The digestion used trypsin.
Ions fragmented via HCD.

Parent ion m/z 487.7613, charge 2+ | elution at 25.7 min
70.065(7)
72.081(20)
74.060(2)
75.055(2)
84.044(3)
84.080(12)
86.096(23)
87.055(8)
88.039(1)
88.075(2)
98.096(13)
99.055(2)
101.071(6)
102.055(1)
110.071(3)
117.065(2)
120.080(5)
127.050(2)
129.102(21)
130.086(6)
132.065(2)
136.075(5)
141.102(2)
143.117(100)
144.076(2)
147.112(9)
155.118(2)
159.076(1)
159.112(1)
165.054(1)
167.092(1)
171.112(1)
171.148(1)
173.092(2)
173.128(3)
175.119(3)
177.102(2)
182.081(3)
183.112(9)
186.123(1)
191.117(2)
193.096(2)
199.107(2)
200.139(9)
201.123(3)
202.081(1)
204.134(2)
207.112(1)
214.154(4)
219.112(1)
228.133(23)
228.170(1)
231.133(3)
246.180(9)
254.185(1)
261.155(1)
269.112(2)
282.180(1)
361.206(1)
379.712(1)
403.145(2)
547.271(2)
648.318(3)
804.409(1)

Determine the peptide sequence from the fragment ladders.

The precursor ion at m/z 487.7613 carries charge 2+, so its neutral mass is 973.508 Da.

y series | from C-terminus | start H2O + H+ (19.018):
y1 147.112: +128.094 = K
y2 246.180: +99.068 = V
y3 361.206: +115.026 = D
y ion 547.271: +186.065 = a gap that may be W, or A + D, or E + G (this step gives no order)
y ion 648.318: +101.047 = T
y ion 804.409: +156.091 = a gap that may be R, or G + V (this step gives no order)
From the last y ion to the intact peptide (MH+): 170.11 = L/I with the terminal +57.02

b series, N-terminal residue first, counted from a proton (1.007):
b1 171.112: +170.105 = L/I with the terminal +57.02
b2 228.133: +57.021 = G

Joining the ladders at b 228.133 and y 648.318: 99.07 = V

So far the sequence reads [+57.0215]-LGVT[186.065]DVK, with masses in place of the unread parts. L = Leu or Ile.

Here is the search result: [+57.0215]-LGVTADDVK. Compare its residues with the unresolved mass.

AD accounts for the 186.065 gap (calc. 186.064).
Total: 973.508 Da calculated, 973.508 Da from the precursor.

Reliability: fairly confident
Peak assignments:
m/z 143.12: a1
m/z 228.13: b2
m/z 86.10: immonium L/I
m/z 129.10: y1-H2O
m/z 72.08: immonium V
m/z 84.08: immonium K-NH3
m/z 246.18: y2
m/z 200.14: a2
m/z 147.11: y1
m/z 183.11: int(VT-H2O)
m/z 130.09: y1-NH3
m/z 648.32: y6
m/z 173.13: int(VT-CO)
m/z 201.12: int(VT)
m/z 74.06: immonium T
m/z 403.15: int(TADD)
m/z 547.27: y5
m/z 173.09: int(TA)
m/z 228.17: y2-H2O
m/z 171.11: b1
m/z 88.04: immonium D
m/z 361.21: y3
m/z 804.41: y8